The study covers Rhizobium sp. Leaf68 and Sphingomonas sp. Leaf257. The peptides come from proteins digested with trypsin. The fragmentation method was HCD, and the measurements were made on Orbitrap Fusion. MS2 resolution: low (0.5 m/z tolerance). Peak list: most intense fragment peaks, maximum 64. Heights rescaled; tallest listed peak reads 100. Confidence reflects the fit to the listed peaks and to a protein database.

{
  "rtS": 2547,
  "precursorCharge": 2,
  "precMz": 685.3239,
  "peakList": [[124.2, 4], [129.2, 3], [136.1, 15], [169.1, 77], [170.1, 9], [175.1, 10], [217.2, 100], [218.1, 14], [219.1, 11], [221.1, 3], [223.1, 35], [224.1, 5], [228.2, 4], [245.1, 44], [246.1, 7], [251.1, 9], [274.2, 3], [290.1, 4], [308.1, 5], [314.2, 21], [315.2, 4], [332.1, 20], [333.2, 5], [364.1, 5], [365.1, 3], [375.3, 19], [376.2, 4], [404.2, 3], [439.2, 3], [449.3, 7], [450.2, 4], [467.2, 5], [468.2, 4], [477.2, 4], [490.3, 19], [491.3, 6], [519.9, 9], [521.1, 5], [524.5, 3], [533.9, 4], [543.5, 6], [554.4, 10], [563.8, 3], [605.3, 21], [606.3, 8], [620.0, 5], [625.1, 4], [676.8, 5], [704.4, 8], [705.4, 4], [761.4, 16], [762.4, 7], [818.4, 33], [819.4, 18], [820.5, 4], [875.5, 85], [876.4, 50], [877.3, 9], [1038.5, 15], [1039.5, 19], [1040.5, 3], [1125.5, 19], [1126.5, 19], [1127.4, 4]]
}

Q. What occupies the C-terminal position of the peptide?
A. Arginine [R].

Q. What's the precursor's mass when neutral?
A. The value is 1368.633 Da, the product of (m/z − 1.00728) and 2.

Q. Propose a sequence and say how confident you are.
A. IMSYGGGVDDTVR
Certainty: near certain, 99%
Competing matches: -

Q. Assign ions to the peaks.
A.
| m/z | ion |
|---|---|
| 175.1 | y1 |
| 274.2 | y2 |
| 375.3 | y3 |
| 490.3 | y4 |
| 605.3 | y5 |
| 704.4 | y6 |
| 761.4 | y7 |
| 818.4 | y8 |
| 875.5 | y9 |
| 1038.5 | y10 |
| 519.9 | y10++ |
| 1125.5 | y11 |
| 245.1 | b2 |
| 332.1 | b3 |
| 554.4 | y11-H2O++ |
| 228.2 | b2-NH3 |
| 314.2 | b3-H2O |
| 477.2 | b4-H2O |
| 217.2 | a2 |
| 467.2 | a4 |
| 136.1 | Imm-Y |
| 376.2 | y3 isotope |
| 491.3 | y4 isotope |
| 606.3 | y5 isotope |
| 705.4 | y6 isotope |
| 762.4 | y7 isotope |
| 819.4 | y8 isotope |
| 876.4 | y9 isotope |

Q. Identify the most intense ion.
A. m/z 217.2 is identified as a2, representing the first 2 residues (IM), charge 1+, minus CO.